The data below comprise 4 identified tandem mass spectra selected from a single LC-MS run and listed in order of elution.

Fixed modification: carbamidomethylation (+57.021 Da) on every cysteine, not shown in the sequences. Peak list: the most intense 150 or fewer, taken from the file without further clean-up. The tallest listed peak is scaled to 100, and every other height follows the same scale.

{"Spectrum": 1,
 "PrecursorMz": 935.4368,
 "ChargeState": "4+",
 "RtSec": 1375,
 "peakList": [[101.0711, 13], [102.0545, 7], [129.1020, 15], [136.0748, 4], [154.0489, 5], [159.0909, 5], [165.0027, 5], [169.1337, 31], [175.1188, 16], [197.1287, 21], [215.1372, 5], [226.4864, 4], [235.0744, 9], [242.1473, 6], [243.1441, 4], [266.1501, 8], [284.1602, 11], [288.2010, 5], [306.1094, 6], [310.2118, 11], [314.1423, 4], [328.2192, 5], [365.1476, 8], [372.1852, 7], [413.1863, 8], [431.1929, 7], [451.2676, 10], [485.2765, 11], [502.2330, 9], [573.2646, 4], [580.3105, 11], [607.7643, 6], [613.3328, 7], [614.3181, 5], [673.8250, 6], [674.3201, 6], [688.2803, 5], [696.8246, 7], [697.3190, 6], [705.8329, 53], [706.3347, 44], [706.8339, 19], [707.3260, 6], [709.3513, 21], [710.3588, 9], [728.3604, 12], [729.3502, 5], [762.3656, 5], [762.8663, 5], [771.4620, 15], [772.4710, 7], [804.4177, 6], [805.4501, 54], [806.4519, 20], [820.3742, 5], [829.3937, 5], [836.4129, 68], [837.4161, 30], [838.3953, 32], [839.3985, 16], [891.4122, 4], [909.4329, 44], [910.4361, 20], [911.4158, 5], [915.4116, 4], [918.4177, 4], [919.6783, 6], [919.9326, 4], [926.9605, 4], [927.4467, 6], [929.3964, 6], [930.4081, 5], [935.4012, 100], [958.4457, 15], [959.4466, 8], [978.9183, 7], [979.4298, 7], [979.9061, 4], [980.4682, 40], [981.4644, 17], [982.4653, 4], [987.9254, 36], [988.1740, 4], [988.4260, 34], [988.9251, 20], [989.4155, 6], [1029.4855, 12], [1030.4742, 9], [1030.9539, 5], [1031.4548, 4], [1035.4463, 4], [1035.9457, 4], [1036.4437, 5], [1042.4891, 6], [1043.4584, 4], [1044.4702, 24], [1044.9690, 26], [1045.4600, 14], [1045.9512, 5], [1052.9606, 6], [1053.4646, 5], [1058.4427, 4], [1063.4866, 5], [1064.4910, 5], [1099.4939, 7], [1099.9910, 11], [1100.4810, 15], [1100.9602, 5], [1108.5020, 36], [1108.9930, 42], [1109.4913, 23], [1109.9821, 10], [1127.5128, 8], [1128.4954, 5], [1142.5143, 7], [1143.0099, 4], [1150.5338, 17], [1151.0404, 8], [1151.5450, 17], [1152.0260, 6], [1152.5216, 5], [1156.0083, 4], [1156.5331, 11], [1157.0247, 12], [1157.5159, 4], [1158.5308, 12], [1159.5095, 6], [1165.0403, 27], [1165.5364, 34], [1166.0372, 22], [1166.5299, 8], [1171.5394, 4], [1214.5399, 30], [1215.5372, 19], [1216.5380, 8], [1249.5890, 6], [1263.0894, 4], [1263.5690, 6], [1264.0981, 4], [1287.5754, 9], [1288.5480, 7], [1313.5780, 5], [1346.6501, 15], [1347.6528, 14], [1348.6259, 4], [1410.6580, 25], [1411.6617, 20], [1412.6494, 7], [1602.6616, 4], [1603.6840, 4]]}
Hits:
1. KNEIGADTEAEEGEEDKEIQIPVSM(+15.99)AAEEEYLR | firm
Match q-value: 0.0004
Annotation: 175.1188 y(1), 288.2010 y(2), 451.2676 y(3), 580.3105 y(4), 709.3513 y(5), 838.3953 y(6), 909.4329 y(7), 980.4682 y(8), 1127.5128 y(9), 1214.5399 y(10), 607.7643 y(10)^2, 1410.6580 y(12), 705.8329 y(12)^2, 762.3656 y(13)^2, 243.1441 b(2), 372.1852 b(3), 485.2765 b(4), 613.3328 b(6), 728.3604 b(7), 829.3937 b(8), 958.4457 b(9), 1029.4855 b(10), 1158.5308 b(11), 1287.5754 b(12), 1602.6616 b(15), 987.9254 b(18)^2, 1044.4702 b(19)^2, 1108.5020 b(20)^2, 1165.0403 b(21)^2, 1263.0894 b(23)^2, 820.3742 y(6)-18, 891.4122 y(7)-18, 1150.5338 y(10)-64, 696.8246 y(12)-18^2, 978.9183 b(18)-18^2, 1035.4463 b(19)-18^2, 1099.4939 b(20)-18^2, 1099.9910 b(20)-17^2, 1156.5331 b(21)-17^2, 169.1337 internal-PV-28, 197.1287 internal-PV, 235.0744 internal-SM(+15.99), 266.1501 internal-PVS-18, 284.1602 internal-PVS, 306.1094 internal-SM(+15.99)A, 310.2118 internal-IPV, 431.1929 internal-PVSM(+15.99), 502.2330 internal-PVSM(+15.99)A, 101.0711 Q immonium, 102.0545 E immonium, 136.0748 Y immonium, 706.3347 y(12)^2+i, 706.8339 y(12)^2+2i, 710.3588 y(5)+i, 762.8663 y(13)^2+i, 839.3985 y(6)+i, 910.4361 y(7)+i, 959.4466 b(9)+i, 981.4644 y(8)+i, 982.4653 y(8)+2i, 988.4260 b(18)^2+i, 988.9251 b(18)^2+2i, 1035.9457 b(19)-18^2+i, 1036.4437 b(19)-18^2+2i, 1044.9690 b(19)^2+i, 1151.5450 y(10)-64+i, 1157.0247 b(21)-17^2+i, 1165.5364 b(21)^2+i, 1166.0372 b(21)^2+2i, 1166.5299 b(21)^2+3i, 1215.5372 y(10)+i, 1216.5380 y(10)+2i, 1411.6617 y(12)+i

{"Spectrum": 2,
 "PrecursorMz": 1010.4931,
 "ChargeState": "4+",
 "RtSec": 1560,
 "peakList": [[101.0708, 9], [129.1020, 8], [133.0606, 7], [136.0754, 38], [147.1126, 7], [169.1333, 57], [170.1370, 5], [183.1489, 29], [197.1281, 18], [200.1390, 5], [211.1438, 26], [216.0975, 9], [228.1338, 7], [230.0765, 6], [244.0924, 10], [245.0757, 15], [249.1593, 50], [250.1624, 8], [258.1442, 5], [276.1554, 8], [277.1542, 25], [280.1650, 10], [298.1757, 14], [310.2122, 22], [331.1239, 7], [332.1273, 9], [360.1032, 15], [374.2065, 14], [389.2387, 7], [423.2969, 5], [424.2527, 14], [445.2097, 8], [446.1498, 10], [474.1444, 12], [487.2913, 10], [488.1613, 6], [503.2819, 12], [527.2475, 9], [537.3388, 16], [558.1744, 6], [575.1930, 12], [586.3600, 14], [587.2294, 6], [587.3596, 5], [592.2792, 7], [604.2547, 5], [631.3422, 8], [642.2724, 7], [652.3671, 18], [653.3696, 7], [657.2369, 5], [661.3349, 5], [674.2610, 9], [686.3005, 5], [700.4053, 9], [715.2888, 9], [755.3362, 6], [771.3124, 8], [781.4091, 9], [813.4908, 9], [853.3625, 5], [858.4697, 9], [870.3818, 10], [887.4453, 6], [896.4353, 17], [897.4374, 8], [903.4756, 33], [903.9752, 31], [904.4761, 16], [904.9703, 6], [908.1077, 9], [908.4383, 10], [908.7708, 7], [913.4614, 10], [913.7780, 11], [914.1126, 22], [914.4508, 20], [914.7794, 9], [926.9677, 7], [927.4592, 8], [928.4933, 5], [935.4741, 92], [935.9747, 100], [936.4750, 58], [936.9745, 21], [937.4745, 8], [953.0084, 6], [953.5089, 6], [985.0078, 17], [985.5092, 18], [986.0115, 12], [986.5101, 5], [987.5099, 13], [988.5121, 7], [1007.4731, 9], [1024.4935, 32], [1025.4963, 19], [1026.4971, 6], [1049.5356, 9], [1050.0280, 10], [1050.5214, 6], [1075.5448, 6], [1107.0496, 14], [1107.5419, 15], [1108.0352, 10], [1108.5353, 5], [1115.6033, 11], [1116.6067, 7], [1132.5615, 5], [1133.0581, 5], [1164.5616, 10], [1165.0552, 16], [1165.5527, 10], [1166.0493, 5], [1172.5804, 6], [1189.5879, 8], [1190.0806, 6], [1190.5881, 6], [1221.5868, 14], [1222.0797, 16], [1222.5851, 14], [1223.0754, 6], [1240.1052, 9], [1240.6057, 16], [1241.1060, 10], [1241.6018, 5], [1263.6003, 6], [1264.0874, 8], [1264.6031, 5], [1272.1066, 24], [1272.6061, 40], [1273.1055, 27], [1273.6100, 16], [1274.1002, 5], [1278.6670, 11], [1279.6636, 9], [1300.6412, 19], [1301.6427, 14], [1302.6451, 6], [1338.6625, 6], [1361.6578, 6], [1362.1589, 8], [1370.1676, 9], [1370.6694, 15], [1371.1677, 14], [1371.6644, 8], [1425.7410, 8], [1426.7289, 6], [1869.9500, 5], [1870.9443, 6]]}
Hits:
1. LYPIVNLDEDQPVTNDDEVPSM(+15.99)LFYKENLQNLEK | firm
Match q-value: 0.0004
Annotation: 147.1126 y(1), 276.1554 y(2), 389.2387 y(3), 503.2819 y(4), 631.3422 y(5), 858.4697 y(7), 987.5099 y(8), 1115.6033 y(9), 1278.6670 y(10), 1425.7410 y(11), 1869.9500 y(15), 935.4741 y(15)^2, 985.0078 y(16)^2, 1049.5356 y(17)^2, 1107.0496 y(18)^2, 1164.5616 y(19)^2, 1221.5868 y(20)^2, 1272.1066 y(21)^2, 1370.1676 y(23)^2, 913.7780 y(23)^3, 277.1542 b(2), 374.2065 b(3), 487.2913 b(4), 586.3600 b(5), 700.4053 b(6), 813.4908 b(7), 1172.5804 b(10), 1300.6412 b(11), 129.1020 y(1)-18, 258.1442 y(2)-18, 903.4756 y(15)-64^2, 926.9677 y(15)-17^2, 953.0084 y(16)-64^2, 1132.5615 y(19)-64^2, 1240.1052 y(21)-64^2, 1263.6003 y(21)-17^2, 1361.6578 y(23)-17^2, 249.1593 a(2), 169.1333 internal-PV-28, 183.1489 internal-PI-28, 197.1281 internal-PV, 200.1390 internal-NL-28, 211.1438 internal-PI, 216.0975 internal-TN, 228.1338 internal-NL, 230.0765 internal-ND, 244.0924 internal-DQ, 245.0757 internal-DE, 280.1650 internal-PVT-18, 298.1757 internal-PVT, 310.2122 internal-PIV, 331.1239 internal-TND, 332.1273 internal-PSM(+15.99), 360.1032 internal-DED, 424.2527 internal-PIVN, 445.2097 internal-PSM(+15.99)L, 446.1498 internal-TNDD, 474.1444 internal-NDDE, 488.1613 internal-DEDQ, 527.2475 internal-PVTND, 537.3388 internal-PIVNL, 592.2792 internal-PSM(+15.99)LF, 642.2724 internal-PVTNDD, 652.3671 internal-PIVNLD, 101.0708 Q immonium, 136.0754 Y immonium, 170.1370 internal-PV-28+i, 250.1624 a(2)+i, 587.3596 b(5)+i, 653.3696 internal-PIVNLD+i, 903.9752 y(15)-64^2+i, 904.4761 y(15)-64^2+2i, 904.9703 y(15)-64^2+3i, 914.1126 y(23)^3+i, 914.4508 y(23)^3+2i, 914.7794 y(23)^3+3i, 935.9747 y(15)^2+i, 936.4750 y(15)^2+2i, 936.9745 y(15)^2+3i, 953.5089 y(16)-64^2+i, 985.5092 y(16)^2+i, 986.0115 y(16)^2+2i, 986.5101 y(16)^2+3i, 988.5121 y(8)+i, 1050.0280 y(17)^2+i, 1050.5214 y(17)^2+2i, 1107.5419 y(18)^2+i, 1108.0352 y(18)^2+2i, 1108.5353 y(18)^2+3i, 1116.6067 y(9)+i, 1133.0581 y(19)-64^2+i, 1165.0552 y(19)^2+i, 1165.5527 y(19)^2+2i, 1166.0493 y(19)^2+3i, 1222.0797 y(20)^2+i, 1222.5851 y(20)^2+2i, 1240.6057 y(21)-64^2+i, 1241.1060 y(21)-64^2+2i, 1241.6018 y(21)-64^2+3i, 1272.6061 y(21)^2+i, 1273.1055 y(21)^2+2i, 1273.6100 y(21)^2+3i, 1279.6636 y(10)+i, 1301.6427 b(11)+i, 1302.6451 b(11)+2i, 1362.1589 y(23)-17^2+i, 1370.6694 y(23)^2+i, 1371.1677 y(23)^2+2i, 1371.6644 y(23)^2+3i, 1870.9443 y(15)+i

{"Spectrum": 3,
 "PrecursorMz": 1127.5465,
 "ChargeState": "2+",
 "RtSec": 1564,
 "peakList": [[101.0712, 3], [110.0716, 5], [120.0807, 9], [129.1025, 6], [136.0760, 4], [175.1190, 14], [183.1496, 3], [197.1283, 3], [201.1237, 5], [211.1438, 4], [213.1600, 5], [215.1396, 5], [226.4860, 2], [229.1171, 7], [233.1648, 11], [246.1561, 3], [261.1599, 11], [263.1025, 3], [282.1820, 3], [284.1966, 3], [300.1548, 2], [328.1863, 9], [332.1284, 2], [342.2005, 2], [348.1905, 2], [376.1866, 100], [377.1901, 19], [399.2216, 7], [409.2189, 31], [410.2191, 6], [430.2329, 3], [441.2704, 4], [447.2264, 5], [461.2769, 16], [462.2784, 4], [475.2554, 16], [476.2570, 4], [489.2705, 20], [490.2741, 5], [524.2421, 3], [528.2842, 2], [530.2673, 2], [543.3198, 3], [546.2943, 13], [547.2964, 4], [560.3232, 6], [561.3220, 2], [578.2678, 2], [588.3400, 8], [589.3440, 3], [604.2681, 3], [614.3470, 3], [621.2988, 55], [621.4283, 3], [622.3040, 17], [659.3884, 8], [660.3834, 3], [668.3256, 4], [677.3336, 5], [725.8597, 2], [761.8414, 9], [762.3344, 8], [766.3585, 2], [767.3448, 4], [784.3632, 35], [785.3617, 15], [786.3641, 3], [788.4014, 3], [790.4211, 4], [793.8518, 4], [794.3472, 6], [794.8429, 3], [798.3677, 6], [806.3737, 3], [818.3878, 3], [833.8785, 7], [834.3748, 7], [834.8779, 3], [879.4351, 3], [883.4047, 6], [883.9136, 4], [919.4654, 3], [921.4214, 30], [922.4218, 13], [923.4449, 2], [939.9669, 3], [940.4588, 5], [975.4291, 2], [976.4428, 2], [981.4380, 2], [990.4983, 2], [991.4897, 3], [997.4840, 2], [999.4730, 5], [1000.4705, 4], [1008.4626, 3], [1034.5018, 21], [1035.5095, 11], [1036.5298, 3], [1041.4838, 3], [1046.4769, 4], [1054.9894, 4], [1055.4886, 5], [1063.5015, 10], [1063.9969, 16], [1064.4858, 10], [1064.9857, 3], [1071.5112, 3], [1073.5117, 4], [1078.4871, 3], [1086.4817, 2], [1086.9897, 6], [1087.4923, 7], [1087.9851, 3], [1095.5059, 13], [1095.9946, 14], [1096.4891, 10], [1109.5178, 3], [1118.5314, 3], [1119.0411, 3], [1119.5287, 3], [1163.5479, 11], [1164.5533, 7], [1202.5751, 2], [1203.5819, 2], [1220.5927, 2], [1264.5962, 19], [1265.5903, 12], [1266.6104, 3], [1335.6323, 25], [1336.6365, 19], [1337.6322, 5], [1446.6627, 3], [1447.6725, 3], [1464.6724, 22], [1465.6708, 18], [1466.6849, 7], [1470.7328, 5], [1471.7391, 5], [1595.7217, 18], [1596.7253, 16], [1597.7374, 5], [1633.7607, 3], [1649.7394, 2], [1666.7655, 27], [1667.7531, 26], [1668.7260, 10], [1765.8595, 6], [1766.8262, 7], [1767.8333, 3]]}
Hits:
1. IFDLVAMEATELHYPDYAR | firm
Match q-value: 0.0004
Annotation: 175.1190 y(1), 246.1561 y(2), 409.2189 y(3), 524.2421 y(4), 621.2988 y(5), 784.3632 y(6), 921.4214 y(7), 1034.5018 y(8), 1163.5479 y(9), 1264.5962 y(10), 1335.6323 y(11), 668.3256 y(11)^2, 1464.6724 y(12), 1595.7217 y(13), 798.3677 y(13)^2, 1666.7655 y(14), 833.8785 y(14)^2, 883.4047 y(15)^2, 939.9669 y(16)^2, 997.4840 y(17)^2, 261.1599 b(2), 376.1866 b(3), 489.2705 b(4), 588.3400 b(5), 790.4211 b(7), 919.4654 b(8), 990.4983 b(9), 1220.5927 b(11), 1470.7328 b(13), 923.4449 b(16)^2, 604.2681 y(5)-17, 766.3585 y(6)-18, 767.3448 y(6)-17, 1446.6627 y(12)-18, 1649.7394 y(14)-17, 1202.5751 b(11)-18, 233.1648 a(2), 348.1905 a(3), 461.2769 a(4), 1118.5314 parent-18^2, 201.1237 internal-DL-28, 213.1600 internal-LV, 229.1171 internal-DL, 263.1025 internal-FD, 284.1966 internal-LVA, 328.1863 internal-DLV, 332.1284 internal-AME, 399.2216 internal-DLVA, 475.2554 internal-FDLV, 110.0716 H immonium, 120.0807 F immonium, 136.0760 Y immonium, 377.1901 b(3)+i, 410.2191 y(3)+i, 462.2784 a(4)+i, 476.2570 internal-FDLV+i, 490.2741 b(4)+i, 589.3440 b(5)+i, 622.3040 y(5)+i, 785.3617 y(6)+i, 786.3641 y(6)+2i, 834.3748 y(14)^2+i, 834.8779 y(14)^2+2i, 883.9136 y(15)^2+i, 922.4218 y(7)+i, 1035.5095 y(8)+i, 1119.0411 parent-18^2+i, 1164.5533 y(9)+i, 1203.5819 b(11)-18+i, 1265.5903 y(10)+i, 1336.6365 y(11)+i, 1337.6322 y(11)+2i, 1447.6725 y(12)-18+i, 1465.6708 y(12)+i, 1466.6849 y(12)+2i, 1471.7391 b(13)+i, 1596.7253 y(13)+i, 1597.7374 y(13)+2i

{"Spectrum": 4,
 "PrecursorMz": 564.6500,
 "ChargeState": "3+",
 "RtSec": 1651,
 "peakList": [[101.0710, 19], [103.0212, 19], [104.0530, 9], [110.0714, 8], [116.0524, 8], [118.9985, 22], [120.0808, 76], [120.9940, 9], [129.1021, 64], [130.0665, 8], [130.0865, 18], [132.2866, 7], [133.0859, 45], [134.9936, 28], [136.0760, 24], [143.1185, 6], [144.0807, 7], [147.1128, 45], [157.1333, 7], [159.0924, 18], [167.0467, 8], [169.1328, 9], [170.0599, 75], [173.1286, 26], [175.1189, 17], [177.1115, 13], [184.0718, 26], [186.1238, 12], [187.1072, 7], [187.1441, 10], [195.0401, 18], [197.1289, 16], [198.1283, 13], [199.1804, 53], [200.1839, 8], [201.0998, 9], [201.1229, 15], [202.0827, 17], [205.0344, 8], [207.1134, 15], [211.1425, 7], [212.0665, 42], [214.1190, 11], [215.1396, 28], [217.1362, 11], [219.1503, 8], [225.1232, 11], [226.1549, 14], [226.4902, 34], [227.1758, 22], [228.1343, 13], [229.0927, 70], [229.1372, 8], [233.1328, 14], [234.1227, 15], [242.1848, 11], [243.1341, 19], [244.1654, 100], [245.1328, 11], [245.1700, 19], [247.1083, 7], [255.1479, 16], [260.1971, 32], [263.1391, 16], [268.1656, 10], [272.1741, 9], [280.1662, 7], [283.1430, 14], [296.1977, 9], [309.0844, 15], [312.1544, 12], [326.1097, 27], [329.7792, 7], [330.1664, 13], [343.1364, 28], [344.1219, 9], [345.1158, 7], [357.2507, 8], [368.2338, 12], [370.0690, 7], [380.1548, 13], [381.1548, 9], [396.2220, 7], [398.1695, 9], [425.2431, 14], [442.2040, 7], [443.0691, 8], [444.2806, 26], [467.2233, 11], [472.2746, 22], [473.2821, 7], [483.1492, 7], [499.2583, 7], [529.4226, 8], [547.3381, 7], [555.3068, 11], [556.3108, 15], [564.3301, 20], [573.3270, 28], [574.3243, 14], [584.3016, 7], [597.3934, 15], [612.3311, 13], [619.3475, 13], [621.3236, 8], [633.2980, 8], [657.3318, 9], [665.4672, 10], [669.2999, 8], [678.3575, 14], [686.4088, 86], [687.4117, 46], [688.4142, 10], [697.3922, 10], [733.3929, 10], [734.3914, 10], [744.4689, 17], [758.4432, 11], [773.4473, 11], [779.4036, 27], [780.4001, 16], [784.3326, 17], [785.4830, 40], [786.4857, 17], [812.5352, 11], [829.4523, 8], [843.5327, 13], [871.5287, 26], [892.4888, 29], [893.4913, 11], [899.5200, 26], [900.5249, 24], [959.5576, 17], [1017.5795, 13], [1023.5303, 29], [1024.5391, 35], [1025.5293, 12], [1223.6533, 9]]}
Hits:
1. LLELSLMITYRPDK | good
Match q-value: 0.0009
Annotation: 147.1128 y(1), 678.3575 y(5), 779.4036 y(6), 892.4888 y(7), 1023.5303 y(8), 1223.6533 y(10), 612.3311 y(10)^2, 733.3929 y(12)^2, 227.1758 b(2), 129.1021 y(1)-18, 130.0865 y(1)-17, 199.1804 a(2), 104.0530 M immonium, 136.0760 Y immonium, 200.1839 a(2)+i, 780.4001 y(6)+i, 893.4913 y(7)+i, 1024.5391 y(8)+i
Probably mixed in: NNNVLESLPK [z=2] - 229.0927 b(2), 244.1654 y(2), 343.1364 b(3), 357.2507 y(3), 442.2040 b(4), 444.2806 y(4), 573.3270 y(5), 686.4088 y(6), 785.4830 y(7), 899.5200 y(8)

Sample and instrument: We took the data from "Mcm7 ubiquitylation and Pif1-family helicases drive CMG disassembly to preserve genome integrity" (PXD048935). Species sampled: Saccharomyces cerevisiae. Sample conditions: strain: W303 background; material: cell extract immunoprecipitate; time: mid S-phase; extract: IgG immunoprecipitation, gel lane cut into 40 slices. enzyme=trypsin. Mass spectrometer: Orbitrap Exploris 480.